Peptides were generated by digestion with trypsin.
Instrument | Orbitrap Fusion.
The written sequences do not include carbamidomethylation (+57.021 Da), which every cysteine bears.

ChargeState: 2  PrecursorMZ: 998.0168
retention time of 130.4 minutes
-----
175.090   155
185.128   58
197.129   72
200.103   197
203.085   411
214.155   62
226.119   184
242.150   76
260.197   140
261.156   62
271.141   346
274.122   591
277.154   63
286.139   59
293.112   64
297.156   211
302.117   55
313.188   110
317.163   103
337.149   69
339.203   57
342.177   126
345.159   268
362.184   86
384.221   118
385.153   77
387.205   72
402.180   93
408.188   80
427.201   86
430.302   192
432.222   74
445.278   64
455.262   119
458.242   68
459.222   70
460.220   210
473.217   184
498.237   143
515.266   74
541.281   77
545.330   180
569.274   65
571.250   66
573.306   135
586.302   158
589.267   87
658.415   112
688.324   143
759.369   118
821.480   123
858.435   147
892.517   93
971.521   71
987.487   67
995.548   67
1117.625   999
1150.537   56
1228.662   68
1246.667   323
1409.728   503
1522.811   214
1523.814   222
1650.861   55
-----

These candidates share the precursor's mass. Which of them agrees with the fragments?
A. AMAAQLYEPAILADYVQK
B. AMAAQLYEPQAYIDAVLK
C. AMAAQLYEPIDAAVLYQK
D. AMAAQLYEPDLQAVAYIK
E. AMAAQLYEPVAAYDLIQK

B, AMAAQLYEPQAYIDAVLK. Matched b and y fragment ions: 10 for A, 16 for B, 10 for C, 11 for D and 10 for E.

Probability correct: 99%
Peak annotations: 175.090 [a2] | 200.103 [internal-AQ] | 203.085 [b2] | 214.155 [internal-QL-CO] | 226.119 [internal-PQ] | 242.150 [internal-QL] | 260.197 [y2] | 271.141 [internal-AAQ] | 274.122 [b3] | 277.154 [internal-LY] | 286.139 [internal-DAV] | 293.112 [internal-YE] | 297.156 [internal-PQA] | 313.188 [internal-AQL] | 317.163 [a4] | 345.159 [b4] | 402.180 [internal-MAAQ] | 430.302 [y4] | 460.220 [internal-PQAY] | 473.217 [b5] | 545.330 [y5] | 569.274 [b6-NH3] | 573.306 [internal-PQAYI] | 586.302 [b6] | 658.415 [y6] | 821.480 [y7] | 892.517 [y8] | 1117.625 [y10] | 1228.662 [y11-H2O] | 1246.667 [y11] | 1409.728 [y12] | 1522.811 [y13] | 1523.814 [y13 iso1] | 1650.861 [y14]